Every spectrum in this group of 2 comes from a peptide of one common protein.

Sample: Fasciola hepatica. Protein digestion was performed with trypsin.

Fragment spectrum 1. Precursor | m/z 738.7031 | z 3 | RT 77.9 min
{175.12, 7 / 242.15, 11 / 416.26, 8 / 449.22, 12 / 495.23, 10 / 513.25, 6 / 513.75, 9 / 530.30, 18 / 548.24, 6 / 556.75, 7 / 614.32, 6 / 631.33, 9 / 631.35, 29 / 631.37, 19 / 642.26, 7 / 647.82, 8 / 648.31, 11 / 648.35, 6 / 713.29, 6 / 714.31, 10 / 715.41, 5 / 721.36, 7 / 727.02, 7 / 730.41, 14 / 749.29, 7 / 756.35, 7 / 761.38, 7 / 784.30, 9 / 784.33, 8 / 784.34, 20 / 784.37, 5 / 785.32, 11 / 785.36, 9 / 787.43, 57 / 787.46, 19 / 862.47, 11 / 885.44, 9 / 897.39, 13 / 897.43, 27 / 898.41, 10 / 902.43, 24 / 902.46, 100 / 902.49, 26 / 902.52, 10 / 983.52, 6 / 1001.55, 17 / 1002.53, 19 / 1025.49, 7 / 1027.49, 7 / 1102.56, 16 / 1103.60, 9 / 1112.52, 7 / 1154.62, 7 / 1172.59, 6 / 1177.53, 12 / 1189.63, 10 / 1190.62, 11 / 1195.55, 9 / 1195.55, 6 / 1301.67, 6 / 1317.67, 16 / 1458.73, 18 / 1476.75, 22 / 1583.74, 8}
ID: THQQM(ox)AALQSTVDGVTNQLR
Match probability: 99%
Also possible: none
Fragment matches: 175.12 (y1) | 416.26 (y3) | 449.22 (b8^2) | 495.23 (b4) | 513.25 (b9^2) | 530.30 (y4) | 548.24 (b10-NH3^2) | 556.75 (b10^2) | 614.32 (y5-NH3) | 631.35 (y5) | 642.26 (b5) | 647.82 (b12-H2O^2) | 648.31 (b12-NH3^2) | 713.29 (b6) | 730.41 (y6) | 784.34 (b7) | 787.43 (y7) | 885.44 (y8-NH3) | 897.43 (b8) | 902.46 (y8) | 983.52 (y9-H2O) | 1001.55 (y9) | 1025.49 (b9) | 1102.56 (y10) | 1112.52 (b10) | 1172.59 (y11-NH3) | 1189.63 (y11) | 1195.55 (b11-H2O) | 1317.67 (y12) | 1583.74 (b15)

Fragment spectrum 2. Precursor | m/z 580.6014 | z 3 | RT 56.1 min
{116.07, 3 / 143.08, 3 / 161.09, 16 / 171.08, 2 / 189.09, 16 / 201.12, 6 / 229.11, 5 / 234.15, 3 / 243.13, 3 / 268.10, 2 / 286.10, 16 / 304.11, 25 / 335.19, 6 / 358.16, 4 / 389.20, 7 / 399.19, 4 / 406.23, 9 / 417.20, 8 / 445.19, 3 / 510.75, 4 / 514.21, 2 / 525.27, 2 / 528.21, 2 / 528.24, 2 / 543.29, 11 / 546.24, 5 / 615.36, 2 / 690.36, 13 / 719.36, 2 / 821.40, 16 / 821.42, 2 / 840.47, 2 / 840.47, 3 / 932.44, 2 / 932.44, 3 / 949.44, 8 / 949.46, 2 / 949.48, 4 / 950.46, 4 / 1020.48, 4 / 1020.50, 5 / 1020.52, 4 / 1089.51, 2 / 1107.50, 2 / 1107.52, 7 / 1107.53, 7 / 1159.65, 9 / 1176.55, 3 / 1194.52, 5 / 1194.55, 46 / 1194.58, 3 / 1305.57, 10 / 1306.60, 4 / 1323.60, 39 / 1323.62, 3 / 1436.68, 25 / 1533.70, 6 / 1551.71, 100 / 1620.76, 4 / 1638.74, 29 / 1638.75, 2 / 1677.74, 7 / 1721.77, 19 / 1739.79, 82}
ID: TSDLESSAQMFHATSK
Match probability: 99%
Also possible: none
Fragment matches: 161.09 (a2) | 171.08 (b2-H2O) | 189.09 (b2) | 234.15 (y2) | 243.13 (int LE) | 286.10 (b3-H2O) | 304.11 (b3) | 335.19 (y3) | 358.16 (int DLE) | 389.20 (y4-NH3) | 399.19 (b4-H2O) | 406.23 (y4) | 417.20 (b4) | 510.75 (y9^2) | 525.27 (y5-H2O) | 543.29 (y5) | 546.24 (b5) | 690.36 (y6) | 821.40 (y7) | 932.44 (y8-NH3) | 949.46 (y8) | 1020.50 (y9) | 1089.51 (y10-H2O) | 1107.52 (y10) | 1176.55 (y11-H2O) | 1194.55 (y11) | 1305.57 (y12-H2O) | 1323.60 (y12) | 1436.68 (y13) | 1533.70 (y14-H2O) | 1551.71 (y14) | 1638.74 (y15) | 1739.79 (precursor)

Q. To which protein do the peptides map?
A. Vesicle-associated membrane protein 7 (D915_002216, A0A4E0RDV7).

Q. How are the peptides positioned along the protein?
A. THQQMAALQSTVDGVTNQLR (123-142), TSDLESSAQMFHATSK (162-177).

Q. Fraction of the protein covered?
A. They account for 36 of the protein's 219 residues (16%).